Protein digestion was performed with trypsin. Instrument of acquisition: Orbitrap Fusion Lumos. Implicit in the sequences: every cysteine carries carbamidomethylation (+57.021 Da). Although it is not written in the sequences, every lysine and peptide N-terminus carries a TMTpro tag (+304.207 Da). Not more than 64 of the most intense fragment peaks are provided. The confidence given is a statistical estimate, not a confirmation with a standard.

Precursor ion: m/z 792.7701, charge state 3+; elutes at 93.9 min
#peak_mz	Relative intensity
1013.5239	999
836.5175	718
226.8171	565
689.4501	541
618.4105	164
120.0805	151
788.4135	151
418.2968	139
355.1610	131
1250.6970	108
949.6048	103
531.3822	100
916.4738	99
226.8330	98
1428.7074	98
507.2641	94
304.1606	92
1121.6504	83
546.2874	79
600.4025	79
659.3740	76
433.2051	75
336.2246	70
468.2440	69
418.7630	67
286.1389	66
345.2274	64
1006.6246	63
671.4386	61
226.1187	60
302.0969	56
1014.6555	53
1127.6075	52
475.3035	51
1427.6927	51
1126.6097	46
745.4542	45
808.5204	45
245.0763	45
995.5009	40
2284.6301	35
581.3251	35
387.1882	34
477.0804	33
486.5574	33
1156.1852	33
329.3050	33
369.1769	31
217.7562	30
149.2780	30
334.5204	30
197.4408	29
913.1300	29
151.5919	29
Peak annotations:
- 304.1606: y2 +ER
- 433.2051: y3 +E
- 546.2874: y4 +L
- 659.3740: y5 +I
- 788.4135: y6 +E
- 916.4738: y7 +Q
- 1013.5239: y8 +P
- 507.2641: y8(2+)
- 1126.6097: y9 +I
- 1427.6927: y12 +GDE
- 418.2968: b1 +I
- 531.3822: b2 +L
- 618.4105: b3 +S
- 689.4501: b4 +A
- 836.5175: b5 +F
- 949.6048: b6 +I
- 1006.6246: b7 +G
- 1121.6504: b8 +D
- 1250.6970: b9 +E
- 600.4025: b3-H2O
- 671.4386: b4-H2O
- 808.5204: a5
- 226.1187: internal PQ
- 245.0763: internal DE
- 286.1389: internal IGD
- 302.0969: internal GDE
- 355.1610: internal PQE
- 468.2440: internal EIPQ
- 581.3251: internal PQEIL
- 120.0805: immonium F
- 1127.6075: y9 iso1
Proposed peptide: ILSAFIGDEIPQEILEER [99%]
Monoisotopic mass: 2375.2909 Da | Precursor mass error: -1.0 ppm | Share of listed intensity explained: 75% | Order taken from the database: E17-R18